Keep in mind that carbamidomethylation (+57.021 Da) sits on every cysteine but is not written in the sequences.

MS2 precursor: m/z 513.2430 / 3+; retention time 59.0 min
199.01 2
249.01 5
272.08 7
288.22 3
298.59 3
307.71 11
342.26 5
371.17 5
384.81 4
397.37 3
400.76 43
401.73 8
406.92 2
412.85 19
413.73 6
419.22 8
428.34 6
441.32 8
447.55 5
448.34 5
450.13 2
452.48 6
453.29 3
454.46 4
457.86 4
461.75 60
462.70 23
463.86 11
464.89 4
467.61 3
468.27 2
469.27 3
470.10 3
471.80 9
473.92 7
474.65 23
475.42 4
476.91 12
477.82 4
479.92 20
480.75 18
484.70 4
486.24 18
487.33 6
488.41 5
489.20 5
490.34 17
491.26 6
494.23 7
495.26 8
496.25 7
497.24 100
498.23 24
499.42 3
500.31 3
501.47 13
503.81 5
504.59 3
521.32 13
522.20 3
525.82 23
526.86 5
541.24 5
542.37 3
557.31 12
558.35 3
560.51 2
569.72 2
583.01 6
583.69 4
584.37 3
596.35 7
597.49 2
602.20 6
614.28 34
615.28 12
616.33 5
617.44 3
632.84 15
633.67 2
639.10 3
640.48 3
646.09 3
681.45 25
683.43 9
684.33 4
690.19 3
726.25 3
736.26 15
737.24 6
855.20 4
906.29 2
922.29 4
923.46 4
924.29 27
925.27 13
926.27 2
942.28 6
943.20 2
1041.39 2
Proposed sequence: SAAES(+79.97)ISESVPVGPK (possible, 40%); else S(+79.97)AAESISESVPVGPK (possible, 40%); else SAAESIS(+79.97)ESVPVGPK (unlikely, 15%)
These differ only in where the modification sits.
Observed mass: 1536.707 Da
Fragment ions, taking the likeliest candidate:
y5 497.24
y6 +V 596.35
y7 +S 683.43
b7 726.25
b9 +ES 942.28
b9 2+ 471.80
b10 +V 1041.39
b10 2+ 521.32
y13-H2O 2+ 681.45
b8-H2O 2+ 419.22
b9-H2O 924.29
y5 isotope 498.23
y6 isotope 597.49
y7 isotope 684.33
b9-H2O isotope 925.27
b9 isotope 943.20

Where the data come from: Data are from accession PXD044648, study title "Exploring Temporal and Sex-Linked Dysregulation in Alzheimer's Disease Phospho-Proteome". The sample analysed here came from Mus musculus. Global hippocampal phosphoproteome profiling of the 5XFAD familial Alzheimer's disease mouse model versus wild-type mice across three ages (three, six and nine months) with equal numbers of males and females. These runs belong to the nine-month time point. The peptides result from digestion with trypsin. Instrument = LTQ Orbitrap Elite; fragmentation = CID. Fragment tolerance: 0.5 m/z.